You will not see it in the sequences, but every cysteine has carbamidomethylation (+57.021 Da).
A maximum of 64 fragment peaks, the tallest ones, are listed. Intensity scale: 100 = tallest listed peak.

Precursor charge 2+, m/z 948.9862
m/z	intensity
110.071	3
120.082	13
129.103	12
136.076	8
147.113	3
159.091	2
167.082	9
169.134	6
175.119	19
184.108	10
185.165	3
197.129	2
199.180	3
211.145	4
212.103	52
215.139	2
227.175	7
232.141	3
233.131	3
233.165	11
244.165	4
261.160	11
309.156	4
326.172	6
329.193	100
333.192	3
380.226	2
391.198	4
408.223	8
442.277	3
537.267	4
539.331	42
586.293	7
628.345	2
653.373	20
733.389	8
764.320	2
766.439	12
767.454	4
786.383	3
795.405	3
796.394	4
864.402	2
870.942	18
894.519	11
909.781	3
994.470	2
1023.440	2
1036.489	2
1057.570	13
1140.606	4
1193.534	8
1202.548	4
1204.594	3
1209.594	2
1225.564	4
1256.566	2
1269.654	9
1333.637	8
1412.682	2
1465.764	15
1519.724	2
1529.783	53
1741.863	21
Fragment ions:
ion	m/z
y1	175.119
y2	232.141
y3	329.193
y4	442.277
y5	539.331
y6	653.373
y8	894.519
y9	1057.570
y13	1529.783
y15++	870.942
y11-CH4SO	1269.654
a2	129.103
int. VP-CO	169.134
int. PN-CO	184.108
int. VP	197.129
int. PI	211.145
int. PN	212.103
int. PNP	309.156
int. PVE	326.172
int. VPNP	408.223
int. PNPVE	537.267
imm. Y	136.076
First choice: GVPNPVEM[Oxidation]YQLNPIPGR [99%]
Mods: oxidation on M8
Molecular formula: C84H133N23O25S
Calculated mass: 1895.9564 Da
Precursor mass error: +0.8 ppm
Intensity explained: 66%
Observed mass: 1895.958 Da
Order taken from the database: G1-V2, P3-N4, P5-M8, Q10-L11

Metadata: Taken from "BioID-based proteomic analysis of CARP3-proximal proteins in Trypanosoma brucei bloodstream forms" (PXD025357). Source organism: Trypanosoma brucei. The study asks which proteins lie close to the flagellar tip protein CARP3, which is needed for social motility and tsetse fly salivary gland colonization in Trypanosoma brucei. Conditions of this sample: material: cells; time: bloodstream form. Digestion of the proteins employed trypsin. Mass spectrometer: Q Exactive. Charge deconvolution was applied to those fragments whose charge was readable.